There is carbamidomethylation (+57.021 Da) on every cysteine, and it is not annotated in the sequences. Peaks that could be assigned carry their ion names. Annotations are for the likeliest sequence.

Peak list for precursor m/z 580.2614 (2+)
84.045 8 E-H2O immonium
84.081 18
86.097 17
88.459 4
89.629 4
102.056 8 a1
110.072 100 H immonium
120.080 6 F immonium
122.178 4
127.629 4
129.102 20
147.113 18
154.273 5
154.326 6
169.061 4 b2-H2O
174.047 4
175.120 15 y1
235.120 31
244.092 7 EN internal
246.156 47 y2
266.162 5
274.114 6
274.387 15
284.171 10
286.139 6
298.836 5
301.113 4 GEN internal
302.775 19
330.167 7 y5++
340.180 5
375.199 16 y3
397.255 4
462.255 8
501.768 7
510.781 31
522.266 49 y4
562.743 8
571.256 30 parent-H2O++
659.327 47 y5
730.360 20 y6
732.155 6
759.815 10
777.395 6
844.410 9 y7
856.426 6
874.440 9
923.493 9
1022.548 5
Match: EGENAHFEAR
Probability: 99%
PTMs: none; Matched intensity: 55%; Cleavages seen: 7 of 9; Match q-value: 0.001; Observed mass: 1158.508 Da; Residues the ladder does not order: E1-E3

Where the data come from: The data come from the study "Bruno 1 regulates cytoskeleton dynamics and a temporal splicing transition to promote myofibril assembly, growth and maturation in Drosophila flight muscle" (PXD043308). Species: Drosophila melanogaster. The sample: material: flight muscle. The proteins were cleaved with trypsin. The instrument was Q Exactive HF, and the fragmentation method was HCD.